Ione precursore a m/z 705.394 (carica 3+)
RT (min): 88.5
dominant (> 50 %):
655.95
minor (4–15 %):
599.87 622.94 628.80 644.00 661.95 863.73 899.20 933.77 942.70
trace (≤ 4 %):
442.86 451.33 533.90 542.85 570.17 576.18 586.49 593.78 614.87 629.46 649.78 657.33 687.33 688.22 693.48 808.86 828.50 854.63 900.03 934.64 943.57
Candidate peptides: {"(+304.21)-SHEILSISDPQTLASVL": "90%"}
PTMs: a TMTpro tag on the N-terminus | Monoisotopic mass: 2113.1591 Da | Bonds covered: 5 of 16 | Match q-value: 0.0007 | Protein: Retinol-binding protein 3 (RBP3, P10745) | Protein positions: 58-74 | Taxon: Homo sapiens | Precursor neutral mass: 2113.160 Da | Termini: one end was not made by the enzyme | Stretches of unproven order: S1-S8, P10-L13, V16-L17
Identified fragments: 899.20 = b(14)++; 644.00 = b(9)++; 863.73 = b(13)++; 942.70 = b(15)++; 586.49 = b(8)++

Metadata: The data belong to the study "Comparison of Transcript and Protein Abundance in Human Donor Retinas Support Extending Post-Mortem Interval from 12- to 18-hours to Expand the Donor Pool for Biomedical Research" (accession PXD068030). Sampled organism(s): Homo sapiens. Experimental condition: material: retina (macular punch inferior to fovea); mixed in multiplex: post-mortem interval 12 h and 18 h, 7 donors; fraction: high pH fraction 26% acetonitrile. enzyme=trypsin. The spectra come from Orbitrap Eclipse, and fragmentation was by CID. Fragment m/z values are accurate only to about 0.5.